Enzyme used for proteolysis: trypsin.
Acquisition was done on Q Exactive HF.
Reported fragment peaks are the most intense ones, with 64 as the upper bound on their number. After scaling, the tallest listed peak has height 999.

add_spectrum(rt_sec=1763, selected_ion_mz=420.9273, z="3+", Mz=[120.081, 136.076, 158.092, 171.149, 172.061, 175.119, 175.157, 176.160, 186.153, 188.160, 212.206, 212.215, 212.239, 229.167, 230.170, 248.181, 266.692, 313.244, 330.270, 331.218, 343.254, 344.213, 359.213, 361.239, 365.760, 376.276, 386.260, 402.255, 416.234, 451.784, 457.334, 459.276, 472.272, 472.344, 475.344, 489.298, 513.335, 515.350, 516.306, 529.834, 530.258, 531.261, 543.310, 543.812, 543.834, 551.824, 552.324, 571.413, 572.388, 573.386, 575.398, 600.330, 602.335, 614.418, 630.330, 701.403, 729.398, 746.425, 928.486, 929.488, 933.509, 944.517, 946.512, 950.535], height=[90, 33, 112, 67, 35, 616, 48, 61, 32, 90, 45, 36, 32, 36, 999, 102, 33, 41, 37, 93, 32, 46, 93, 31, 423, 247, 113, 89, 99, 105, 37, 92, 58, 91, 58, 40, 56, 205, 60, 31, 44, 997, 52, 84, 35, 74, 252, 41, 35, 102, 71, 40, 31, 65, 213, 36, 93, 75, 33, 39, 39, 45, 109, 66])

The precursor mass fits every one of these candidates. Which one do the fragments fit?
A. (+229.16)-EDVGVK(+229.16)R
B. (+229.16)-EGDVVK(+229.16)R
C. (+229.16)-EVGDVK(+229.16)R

(B)
For the b and y ions, the match counts are 7 for A, 10 for B and 8 for C.

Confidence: almost certain, 99%
What each peak is: 158.092: y1-NH3; 175.119: y1; 230.170: tag ion; 266.692: y2²⁺; 331.218: a1; 359.213: b1; 365.760: y4²⁺; 416.234: b2; 451.784: y6²⁺; 457.334: int. VK(+229.16); 515.350: y2-NH3; 531.261: b3; 543.834: b6²⁺; 602.335: a4; 614.418: y3-NH3; 630.330: b4; 701.403: a5; 729.398: b5